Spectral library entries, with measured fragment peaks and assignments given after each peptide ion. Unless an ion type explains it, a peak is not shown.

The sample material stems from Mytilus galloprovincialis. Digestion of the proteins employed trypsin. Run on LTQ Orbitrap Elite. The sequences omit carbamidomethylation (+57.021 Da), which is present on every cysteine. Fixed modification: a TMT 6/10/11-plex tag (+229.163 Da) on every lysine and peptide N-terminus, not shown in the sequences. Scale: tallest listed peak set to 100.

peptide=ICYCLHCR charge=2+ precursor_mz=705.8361
1068.42 (29) [y7],
1051.39 (13) [y7-NH3],
939.46 (19) [b5],
911.46 (21) [a5],
908.39 (6) [y6],
826.38 (69) [b4],
798.38 (43) [a4],
745.32 (8) [y5],
666.35 (37) [b3],
638.35 (17) [a3],
597.21 (7) [internal CYCL],
585.29 (9) [y4],
503.28 (37) [b2],
484.13 (28) [internal CYC],
475.29 (8) [a2],
472.21 (15) [y3],
455.18 (41) [y3-NH3],
411.18 (18) [internal CLH],
343.25 (23) [b1],
335.15 (17) [y2],
318.12 (26) [y2-NH3],
315.26 (25) [a1],
230.17 (100) [whole tag],
175.12 (32) [y1],
158.09 (9) [y1-NH3],
136.08 (16) [immonium Y],
133.04 (24) [immonium C(cam)],
112.09 (5) [immonium R-NH3],
110.07 (91) [immonium H]
Certainty: 0.99

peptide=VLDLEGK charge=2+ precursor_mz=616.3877
903.54 (18) [y6],
799.48 (10) [b5],
790.45 (15) [y5],
675.42 (11) [y4],
670.43 (7) [b4],
642.44 (3) [a4],
562.34 (13) [y3],
557.35 (42) [b3],
442.32 (17) [b2],
433.30 (21) [y2],
414.33 (7) [a2],
376.28 (12) [y1],
329.24 (43) [b1],
301.24 (30) [a1],
230.17 (100) [whole tag],
102.05 (2) [immonium E]
Certainty: 0.95

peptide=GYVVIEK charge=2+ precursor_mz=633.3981
890.52 (12) [b6],
862.52 (3) [a6],
816.54 (9) [y5],
761.48 (16) [b5],
733.48 (3) [a5],
717.47 (22) [y4],
648.39 (52) [b4],
620.40 (11) [a4],
618.40 (25) [y3],
549.32 (61) [b3],
521.33 (20) [a3],
505.32 (25) [y2],
487.31 (3) [y2-H2O],
450.26 (50) [b2],
422.26 (31) [a2],
376.28 (45) [y1],
362.21 (2) [internal YVV],
287.19 (25) [b1],
259.20 (9) [a1],
230.17 (100) [whole tag],
136.08 (18) [immonium Y]
Certainty: 0.99

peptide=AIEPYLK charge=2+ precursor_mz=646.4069
991.60 (6) [y6],
916.53 (5) [b6],
878.52 (10) [y5],
860.51 (9) [y5-H2O],
803.45 (12) [b5],
775.45 (10) [a5],
749.48 (64) [y4],
652.42 (9) [y3],
640.39 (9) [b4],
543.33 (52) [b3],
515.34 (17) [a3],
489.36 (21) [y2],
414.29 (29) [b2],
386.30 (17) [a2],
376.28 (39) [y1],
374.21 (4) [internal PYL],
301.21 (64) [b1],
273.21 (32) [a1],
230.17 (100) [whole tag],
136.08 (8) [immonium Y]
Certainty: 0.98

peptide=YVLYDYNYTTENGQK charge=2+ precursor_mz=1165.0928
1160.58 (12) [b7],
1046.54 (5) [b6],
905.49 (6) [y6],
883.48 (46) [b5],
768.45 (7) [b4],
675.40 (6) [y4],
605.38 (29) [b3],
561.35 (15) [y3],
544.33 (4) [y3-NH3],
492.30 (58) [b2],
464.31 (14) [a2],
393.23 (66) [b1],
376.28 (14) [y1],
365.24 (30) [a1],
230.17 (100) [whole tag],
136.08 (12) [immonium Y]
Certainty: 0.99